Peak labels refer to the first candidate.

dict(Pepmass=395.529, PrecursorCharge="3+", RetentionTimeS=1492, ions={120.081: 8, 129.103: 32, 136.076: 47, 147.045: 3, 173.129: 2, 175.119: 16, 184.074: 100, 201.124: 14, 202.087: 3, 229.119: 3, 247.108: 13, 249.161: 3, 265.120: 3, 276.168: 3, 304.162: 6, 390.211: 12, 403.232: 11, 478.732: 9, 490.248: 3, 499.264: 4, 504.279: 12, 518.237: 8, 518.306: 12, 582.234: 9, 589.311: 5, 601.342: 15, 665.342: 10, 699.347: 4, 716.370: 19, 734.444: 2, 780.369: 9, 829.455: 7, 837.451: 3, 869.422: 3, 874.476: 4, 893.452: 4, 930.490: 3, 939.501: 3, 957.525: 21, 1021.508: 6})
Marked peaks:
136.076,imm(Y)
175.119,y_1
247.108,b_2-64
504.279,y_4
403.232,y_3
582.234,b_4
518.237,b_4-64
304.162,y_2
1021.508,y_8
874.476,y_7
Rank 1: YM[Oxidation]RDVTVER (99%)
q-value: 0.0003
Residues whose order the peaks leave open: R3-D4

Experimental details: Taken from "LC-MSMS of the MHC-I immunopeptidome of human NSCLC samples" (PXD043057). Source organism: Homo sapiens. Sample details: material: lung tumor tissue; clinical group: non-small cell lung carcinoma; extract: MHC class I immunoprecipitation (W6/32), eluted peptides. The analysis was done without digesting the sample with a protease. The data come from orbitrap.